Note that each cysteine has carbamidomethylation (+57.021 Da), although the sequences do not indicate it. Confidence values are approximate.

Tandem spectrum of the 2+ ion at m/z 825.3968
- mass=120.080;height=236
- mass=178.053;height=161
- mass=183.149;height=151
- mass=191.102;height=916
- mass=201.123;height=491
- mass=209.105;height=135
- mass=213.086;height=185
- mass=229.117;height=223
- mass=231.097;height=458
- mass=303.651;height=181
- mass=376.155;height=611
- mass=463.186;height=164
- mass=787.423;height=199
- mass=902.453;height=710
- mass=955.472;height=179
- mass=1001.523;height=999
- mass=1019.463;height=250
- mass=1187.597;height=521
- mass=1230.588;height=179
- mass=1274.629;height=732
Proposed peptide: DLM(ox)SWVDRPITETA
Match confidence: firm, 99%
PTMs: oxidation on M3
Chemical formula: C71H112N18O25S
Error: +1.4 ppm
Source protein: Ketol-acid reductoisomerase (NADP(+)) (ilvC, A0A9R0NT84)
Species: Amycolatopsis mediterranei
Observed mass: 1648.779 Da
Matched peaks:
- mass=120.080;height=236 <unassigned>
- mass=178.053;height=161 <unassigned>
- mass=183.149;height=151 <unassigned>
- mass=191.102;height=916 <y2>
- mass=201.123;height=491 <a2>
- mass=209.105;height=135 <unassigned>
- mass=213.086;height=185 <int. TE-H2O>
- mass=229.117;height=223 <b2>
- mass=231.097;height=458 <int. TE>
- mass=303.651;height=181 <unassigned>
- mass=376.155;height=611 <b3>
- mass=463.186;height=164 <b4>
- mass=787.423;height=199 <y7>
- mass=902.453;height=710 <y8>
- mass=955.472;height=179 <unassigned>
- mass=1001.523;height=999 <y9>
- mass=1019.463;height=250 <b8>
- mass=1187.597;height=521 <y10>
- mass=1230.588;height=179 <unassigned>
- mass=1274.629;height=732 <y11>

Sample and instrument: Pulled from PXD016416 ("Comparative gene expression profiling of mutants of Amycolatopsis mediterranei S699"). Sample origin: Amycolatopsis mediterranei S699. The sample: material: cells. The protease used was trypsin. Instrument used: Q Exactive.